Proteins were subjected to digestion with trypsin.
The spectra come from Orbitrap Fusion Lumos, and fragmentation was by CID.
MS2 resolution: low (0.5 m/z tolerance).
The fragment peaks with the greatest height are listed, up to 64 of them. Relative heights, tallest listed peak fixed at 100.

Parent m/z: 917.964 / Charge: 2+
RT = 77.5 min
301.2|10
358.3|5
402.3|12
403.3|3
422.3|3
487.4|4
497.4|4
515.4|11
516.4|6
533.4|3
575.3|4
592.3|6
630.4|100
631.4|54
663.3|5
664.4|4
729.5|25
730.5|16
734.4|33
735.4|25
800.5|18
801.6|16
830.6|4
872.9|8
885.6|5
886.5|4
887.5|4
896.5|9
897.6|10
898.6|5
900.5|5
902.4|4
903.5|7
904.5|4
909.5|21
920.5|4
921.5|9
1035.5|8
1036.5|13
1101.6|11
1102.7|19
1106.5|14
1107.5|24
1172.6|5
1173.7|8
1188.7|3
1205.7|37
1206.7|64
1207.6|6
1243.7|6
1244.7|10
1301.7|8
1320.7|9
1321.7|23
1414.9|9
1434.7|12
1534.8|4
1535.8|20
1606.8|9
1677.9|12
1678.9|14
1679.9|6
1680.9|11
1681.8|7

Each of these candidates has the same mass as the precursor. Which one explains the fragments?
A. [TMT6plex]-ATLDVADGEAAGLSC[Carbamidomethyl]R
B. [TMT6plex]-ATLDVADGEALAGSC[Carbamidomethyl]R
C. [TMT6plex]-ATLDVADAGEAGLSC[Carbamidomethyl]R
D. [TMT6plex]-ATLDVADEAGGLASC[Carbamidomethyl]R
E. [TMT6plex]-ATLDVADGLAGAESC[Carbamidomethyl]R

A: [TMT6plex]-ATLDVADGEAAGLSC[Carbamidomethyl]R.

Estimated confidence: 0.99
Peak labels: b1 at 301.2 | b2 at 402.3 | b2 M+1 at 403.3 | y3 at 422.3 | a3 at 487.4 | b3-H2O at 497.4 | b3 at 515.4 | y5-NH3 at 575.3 | y5 at 592.3 | b4 at 630.4 | b4 M+1 at 631.4 | y6 at 663.3 | b5 at 729.5 | y7 at 734.4 | b6 at 800.5 | a7 at 887.5 | b7-H2O at 897.6 | b7-H2O M+1 at 898.6 | y9-H2O at 902.4 | y9-NH3 at 903.5 | y9-NH3 M+1 at 904.5 | y9 at 920.5 | y10 at 1035.5 | b9 at 1101.6 | y11 at 1106.5 | b10 at 1172.6 | y12-NH3 at 1188.7 | y12 at 1205.7 | b11 at 1243.7 | y13 at 1320.7 | y15 at 1534.8